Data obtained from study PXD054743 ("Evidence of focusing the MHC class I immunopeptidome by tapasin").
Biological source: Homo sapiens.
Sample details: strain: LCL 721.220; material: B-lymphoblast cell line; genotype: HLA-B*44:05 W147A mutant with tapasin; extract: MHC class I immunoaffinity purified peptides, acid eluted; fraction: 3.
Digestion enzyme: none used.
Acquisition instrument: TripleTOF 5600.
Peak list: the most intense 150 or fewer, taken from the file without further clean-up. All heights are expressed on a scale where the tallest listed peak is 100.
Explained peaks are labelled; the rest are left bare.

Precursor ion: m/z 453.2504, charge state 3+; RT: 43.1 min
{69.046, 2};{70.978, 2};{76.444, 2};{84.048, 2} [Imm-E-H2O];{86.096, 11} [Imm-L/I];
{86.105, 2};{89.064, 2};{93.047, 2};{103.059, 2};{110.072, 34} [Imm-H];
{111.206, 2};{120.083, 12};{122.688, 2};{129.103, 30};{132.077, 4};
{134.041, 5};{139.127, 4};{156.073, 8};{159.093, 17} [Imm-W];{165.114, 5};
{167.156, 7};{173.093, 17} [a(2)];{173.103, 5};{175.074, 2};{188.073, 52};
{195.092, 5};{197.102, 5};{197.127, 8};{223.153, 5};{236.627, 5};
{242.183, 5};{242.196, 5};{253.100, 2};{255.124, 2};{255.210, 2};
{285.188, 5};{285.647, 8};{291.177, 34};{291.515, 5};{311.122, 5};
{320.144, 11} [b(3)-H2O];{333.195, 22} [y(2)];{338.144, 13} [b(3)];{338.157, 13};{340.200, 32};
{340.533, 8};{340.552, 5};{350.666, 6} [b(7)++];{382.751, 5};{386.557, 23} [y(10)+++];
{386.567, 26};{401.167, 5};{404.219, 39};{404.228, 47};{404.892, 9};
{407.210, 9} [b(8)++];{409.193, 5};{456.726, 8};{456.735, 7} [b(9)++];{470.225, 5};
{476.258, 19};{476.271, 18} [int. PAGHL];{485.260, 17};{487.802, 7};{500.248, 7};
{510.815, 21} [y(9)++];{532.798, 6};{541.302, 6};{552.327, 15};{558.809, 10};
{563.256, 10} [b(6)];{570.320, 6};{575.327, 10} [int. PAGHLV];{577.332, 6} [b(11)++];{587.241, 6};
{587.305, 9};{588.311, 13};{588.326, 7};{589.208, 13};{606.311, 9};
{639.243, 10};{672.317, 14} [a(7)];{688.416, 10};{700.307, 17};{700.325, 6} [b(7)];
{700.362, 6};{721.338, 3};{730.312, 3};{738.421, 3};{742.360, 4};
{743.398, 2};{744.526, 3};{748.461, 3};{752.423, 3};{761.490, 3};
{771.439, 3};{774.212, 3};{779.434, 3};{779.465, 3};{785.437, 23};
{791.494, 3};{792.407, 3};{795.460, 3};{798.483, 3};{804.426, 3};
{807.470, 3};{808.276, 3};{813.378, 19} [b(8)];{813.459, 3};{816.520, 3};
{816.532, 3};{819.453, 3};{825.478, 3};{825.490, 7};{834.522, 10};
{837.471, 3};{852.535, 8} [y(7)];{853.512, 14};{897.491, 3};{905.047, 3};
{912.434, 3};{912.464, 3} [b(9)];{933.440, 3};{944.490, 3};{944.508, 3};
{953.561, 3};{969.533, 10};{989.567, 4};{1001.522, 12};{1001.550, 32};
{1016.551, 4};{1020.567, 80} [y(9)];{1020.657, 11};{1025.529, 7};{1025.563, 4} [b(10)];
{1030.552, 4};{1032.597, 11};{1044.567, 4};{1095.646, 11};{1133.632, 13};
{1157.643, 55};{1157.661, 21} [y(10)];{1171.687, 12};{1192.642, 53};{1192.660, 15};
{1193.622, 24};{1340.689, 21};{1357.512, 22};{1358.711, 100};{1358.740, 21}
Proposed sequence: AEHPAGHLVLKW - 99%
PTMs: none
Chemical formula: C64H96N18O15
Theoretical neutral mass: 1356.7303 Da
Matched intensity: 24%
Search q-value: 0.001
Protein: Pumilio homolog 3 (PUM3, Q15397)
Position in protein: 549-560
Protein's organism: Homo sapiens
Neutral mass: 1356.729 Da
Residues the ladder does not order: A1-E2, P4-A5